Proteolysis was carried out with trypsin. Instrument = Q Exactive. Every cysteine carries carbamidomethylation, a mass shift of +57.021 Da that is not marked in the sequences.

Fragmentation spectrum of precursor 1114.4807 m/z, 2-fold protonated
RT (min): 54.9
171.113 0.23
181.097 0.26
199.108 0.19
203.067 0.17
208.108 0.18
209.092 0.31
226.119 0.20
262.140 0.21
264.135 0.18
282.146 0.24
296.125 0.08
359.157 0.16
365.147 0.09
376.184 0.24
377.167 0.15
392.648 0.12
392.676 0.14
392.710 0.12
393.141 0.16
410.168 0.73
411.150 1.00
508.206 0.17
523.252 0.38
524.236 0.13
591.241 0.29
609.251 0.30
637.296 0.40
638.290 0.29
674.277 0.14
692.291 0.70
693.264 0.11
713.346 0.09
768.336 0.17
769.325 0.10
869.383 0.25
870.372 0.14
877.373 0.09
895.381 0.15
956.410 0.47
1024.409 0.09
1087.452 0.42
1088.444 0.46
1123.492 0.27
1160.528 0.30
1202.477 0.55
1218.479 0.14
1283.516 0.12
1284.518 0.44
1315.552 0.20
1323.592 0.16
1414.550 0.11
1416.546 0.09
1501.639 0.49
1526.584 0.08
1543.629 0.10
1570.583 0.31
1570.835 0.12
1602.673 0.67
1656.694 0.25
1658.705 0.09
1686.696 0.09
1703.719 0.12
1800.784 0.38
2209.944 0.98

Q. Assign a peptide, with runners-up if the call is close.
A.
* QPSDPTTGQ(+0.98)IDMSTMNFNDK (prob. 0.98)

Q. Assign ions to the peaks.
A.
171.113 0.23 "int. PT-CO"
181.097 0.26 "int. PT-H2O"
199.108 0.19 "int. PT"
203.067 0.17 "int. SD"
208.108 0.18 "b2-H2O"
209.092 0.31 "b2-NH3"
226.119 0.20 "b2"
262.140 0.21 "y2"
264.135 0.18 "?"
282.146 0.24 "?"
296.125 0.08 "b3-NH3"
359.157 0.16 "y3-NH3"
365.147 0.09 "?"
376.184 0.24 "y3"
377.167 0.15 "?"
392.648 0.12 "?"
392.676 0.14 "?"
392.710 0.12 "?"
393.141 0.16 "?"
410.168 0.73 "b4-H2O"
411.150 1.00 "b4-NH3"
508.206 0.17 "b5-NH3"
523.252 0.38 "y4"
524.236 0.13 "?"
591.241 0.29 "?"
609.251 0.30 "b6-NH3"
637.296 0.40 "y5"
638.290 0.29 "?"
674.277 0.14 "?"
692.291 0.70 "?"
693.264 0.11 "?"
713.346 0.09 "?"
768.336 0.17 "y6"
769.325 0.10 "?"
869.383 0.25 "y7"
870.372 0.14 "?"
877.373 0.09 "?"
895.381 0.15 "b9-H2O"
956.410 0.47 "y8"
1024.409 0.09 "?"
1087.452 0.42 "y9"
1088.444 0.46 "?"
1123.492 0.27 "b11-H2O"
1160.528 0.30 "?"
1202.477 0.55 "y10"
1218.479 0.14 "?"
1283.516 0.12 "?"
1284.518 0.44 "?"
1315.552 0.20 "y11"
1323.592 0.16 "?"
1414.550 0.11 "?"
1416.546 0.09 "?"
1501.639 0.49 "y13"
1526.584 0.08 "?"
1543.629 0.10 "?"
1570.583 0.31 "?"
1570.835 0.12 "?"
1602.673 0.67 "y14"
1656.694 0.25 "?"
1658.705 0.09 "?"
1686.696 0.09 "y15-NH3"
1703.719 0.12 "y15"
1800.784 0.38 "y16"
2209.944 0.98 "?"

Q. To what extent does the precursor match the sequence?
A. Error in ppm: +2.7 (calculated m/z 1114.4777).

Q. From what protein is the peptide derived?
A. Glucose/galactose-binding lipoprotein (mglB, A0A0B7GVQ8, Treponema phagedenis), residues 43 to 62; it is shared, with other genes numbering 1.

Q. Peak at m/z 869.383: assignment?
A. The peak at m/z 869.383 is y7: the last 7 residues (TMNFNDK), charge 1+.

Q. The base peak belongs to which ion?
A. The ion at m/z 411.150 is b4-NH3, corresponding to the first 4 residues (QPSD), charge 1+ after loss of ammonia.